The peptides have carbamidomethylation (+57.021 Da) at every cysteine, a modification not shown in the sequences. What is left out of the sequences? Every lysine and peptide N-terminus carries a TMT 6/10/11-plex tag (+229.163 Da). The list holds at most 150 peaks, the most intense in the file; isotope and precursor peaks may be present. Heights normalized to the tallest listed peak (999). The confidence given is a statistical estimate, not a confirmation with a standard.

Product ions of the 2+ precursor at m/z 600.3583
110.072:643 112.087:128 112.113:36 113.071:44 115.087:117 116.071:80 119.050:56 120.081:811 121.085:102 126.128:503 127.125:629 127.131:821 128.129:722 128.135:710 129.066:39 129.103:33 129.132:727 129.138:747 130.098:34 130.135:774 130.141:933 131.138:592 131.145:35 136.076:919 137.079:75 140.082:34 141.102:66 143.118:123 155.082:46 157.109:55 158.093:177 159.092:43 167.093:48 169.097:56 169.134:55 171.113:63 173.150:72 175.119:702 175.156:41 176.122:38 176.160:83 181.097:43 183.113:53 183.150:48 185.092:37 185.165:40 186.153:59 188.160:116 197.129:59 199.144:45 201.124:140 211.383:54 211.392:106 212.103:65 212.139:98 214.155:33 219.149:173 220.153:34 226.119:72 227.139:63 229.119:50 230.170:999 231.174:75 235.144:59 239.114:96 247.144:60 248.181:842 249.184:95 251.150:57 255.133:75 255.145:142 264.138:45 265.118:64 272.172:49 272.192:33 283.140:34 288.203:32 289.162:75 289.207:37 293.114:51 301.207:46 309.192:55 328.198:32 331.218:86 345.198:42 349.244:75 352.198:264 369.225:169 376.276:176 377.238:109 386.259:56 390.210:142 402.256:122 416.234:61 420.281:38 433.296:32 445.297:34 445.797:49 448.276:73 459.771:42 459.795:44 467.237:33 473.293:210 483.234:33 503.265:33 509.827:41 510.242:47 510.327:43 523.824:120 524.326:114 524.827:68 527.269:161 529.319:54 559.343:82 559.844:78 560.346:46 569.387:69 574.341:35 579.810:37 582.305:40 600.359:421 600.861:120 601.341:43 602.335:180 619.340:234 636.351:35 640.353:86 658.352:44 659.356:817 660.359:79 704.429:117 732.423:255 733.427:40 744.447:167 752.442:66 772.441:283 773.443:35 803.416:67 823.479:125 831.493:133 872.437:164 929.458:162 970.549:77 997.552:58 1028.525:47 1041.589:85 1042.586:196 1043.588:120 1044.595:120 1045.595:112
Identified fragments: 175.12 -> y1; 272.17 -> y2; 369.23 -> y3; 752.44 -> y8; 823.48 -> y9; 377.24 -> b1; 448.28 -> b2; 619.34 -> b5; 732.42 -> b6; 831.49 -> b7; 157.11 -> y1-18; 158.09 -> y1-17; 255.15 -> y2-17; 352.20 -> y3-17; 349.24 -> a1; 420.28 -> a2; 704.43 -> a6; 600.36 -> precursor^2; 112.09 -> immonium R-17; 120.08 -> immonium F; 230.17 -> whole tag; 126.13 -> reporter; 127.13 -> reporter; 127.13 -> reporter; 128.13 -> reporter; 128.14 -> reporter; 129.13 -> reporter; 129.14 -> reporter; 130.14 -> reporter; 130.14 -> reporter; 131.14 -> reporter; 131.15 -> reporter; 121.09 -> immonium F isotope; 176.12 -> y1 isotope; 231.17 -> whole tag isotope; 600.86 -> precursor^2 isotope; 733.43 -> b6 isotope
Assignment: FAGGGIVPPR
Assignment confidence: 0.99
Modified residues: only the fixed ones
Formula: C53[13C]4H91N14[15N]O13
Intensity explained: 53%
Backbone bonds with an ion: 7 of 9
Neutral mass: 1198.702 Da

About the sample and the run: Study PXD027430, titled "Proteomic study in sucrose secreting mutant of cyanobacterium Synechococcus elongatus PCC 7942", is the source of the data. Species of origin: Synechococcus elongatus PCC 7942 = FACHB-805. Recorded for this sample: strain: PCC 7942. Cleavage enzyme: trypsin. Analysis was carried out on Q Exactive HF.